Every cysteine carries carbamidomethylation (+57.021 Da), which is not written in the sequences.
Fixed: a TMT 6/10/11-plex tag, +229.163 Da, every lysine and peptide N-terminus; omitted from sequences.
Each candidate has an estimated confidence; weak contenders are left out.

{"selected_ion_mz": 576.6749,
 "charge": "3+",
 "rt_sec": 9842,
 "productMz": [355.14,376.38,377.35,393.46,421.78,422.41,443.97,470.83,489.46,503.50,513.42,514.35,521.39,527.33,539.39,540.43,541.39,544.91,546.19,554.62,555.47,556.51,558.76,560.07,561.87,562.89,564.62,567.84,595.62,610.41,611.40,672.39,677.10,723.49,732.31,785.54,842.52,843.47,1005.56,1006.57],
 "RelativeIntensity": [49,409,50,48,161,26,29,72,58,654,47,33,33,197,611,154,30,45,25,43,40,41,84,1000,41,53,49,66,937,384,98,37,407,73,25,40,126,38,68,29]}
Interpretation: AAGTAALGYLAYK
Estimated confidence: 0.99
Mods: only the fixed ones; Molecular formula: C75[13C]8H132N16[15N]2O21; Precursor mass error: +0.3 ppm; Bond coverage: 7 of 12; Source protein: CDGSH iron-sulfur domain-containing protein 1 (Cisd1, Q91WS0)
Assignments: 560.07 = b10++, 595.62 = b11++, 503.50 = b9++, 539.39 = y2, 376.38 = y1, 677.10 = b12++, 610.41 = y3, 421.78 = b8++, 540.43 = y2 iso1, 842.52 = b8, 611.40 = y3 iso1, 723.49 = y4, 1005.56 = b9, 377.35 = y1 iso1, 393.46 = b7++, 785.54 = b7, 843.47 = b8 iso1, 672.39 = b6, 521.39 = y2-H2O, 1006.57 = b9 iso1

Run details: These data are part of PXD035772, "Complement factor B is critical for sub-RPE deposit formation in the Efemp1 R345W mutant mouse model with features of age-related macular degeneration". Source organism: Mus musculus. The digestion used trypsin. MS/MS on Orbitrap Fusion Lumos, fragmentation by CID. The fragment scans are low resolution (about ±0.5 m/z).